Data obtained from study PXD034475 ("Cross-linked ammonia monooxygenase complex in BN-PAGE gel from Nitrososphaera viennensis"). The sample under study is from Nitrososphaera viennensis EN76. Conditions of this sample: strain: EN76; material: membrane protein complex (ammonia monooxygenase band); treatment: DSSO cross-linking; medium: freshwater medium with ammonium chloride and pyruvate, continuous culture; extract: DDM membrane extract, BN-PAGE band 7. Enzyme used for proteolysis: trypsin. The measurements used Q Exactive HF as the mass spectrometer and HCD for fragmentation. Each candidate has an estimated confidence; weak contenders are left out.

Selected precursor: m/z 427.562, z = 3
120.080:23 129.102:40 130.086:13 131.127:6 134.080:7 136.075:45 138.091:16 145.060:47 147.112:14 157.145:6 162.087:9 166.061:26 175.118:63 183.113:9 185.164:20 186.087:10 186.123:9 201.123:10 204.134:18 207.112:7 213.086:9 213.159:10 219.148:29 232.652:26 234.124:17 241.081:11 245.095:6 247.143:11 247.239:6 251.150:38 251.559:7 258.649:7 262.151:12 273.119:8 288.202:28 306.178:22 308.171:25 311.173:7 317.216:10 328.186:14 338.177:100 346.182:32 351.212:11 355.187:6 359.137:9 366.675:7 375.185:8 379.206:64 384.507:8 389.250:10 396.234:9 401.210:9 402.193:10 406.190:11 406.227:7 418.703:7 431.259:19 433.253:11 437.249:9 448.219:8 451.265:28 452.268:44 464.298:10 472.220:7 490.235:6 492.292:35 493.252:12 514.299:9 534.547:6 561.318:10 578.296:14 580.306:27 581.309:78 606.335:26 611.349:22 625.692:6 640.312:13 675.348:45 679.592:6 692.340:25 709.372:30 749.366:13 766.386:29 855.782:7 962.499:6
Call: IHGAINPM(ox)NLGK
Probability correct: 0.99
Mods: oxidation on M8 | Elemental formula: C55H93N17O16S | Calculated monoisotopic mass: 1279.6707 Da | Cleavages seen: 10 of 11 | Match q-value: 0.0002 | Precursor neutral mass: 1279.664 Da | Order taken from the database: I1-H2
Peak labels: 129.10 is y1-H2O, 130.09 is y1-NH3, 147.11 is y1, 186.12 is y2-H2O, 204.13 is y2, 251.15 is b2, 306.18 is y6-CH4SO(2+), 308.17 is b3, 317.22 is y3, 338.18 is y6(2+), 351.21 is a4, 359.14 is internal-NPM(ox), 379.21 is b4, 431.26 is y4, 464.30 is a5, 472.22 is internal-INPM(ox), 492.29 is b5, 514.30 is y5-CH4SO, 578.30 is y5, 606.34 is b6, 611.35 is y6-CH4SO, 675.35 is y6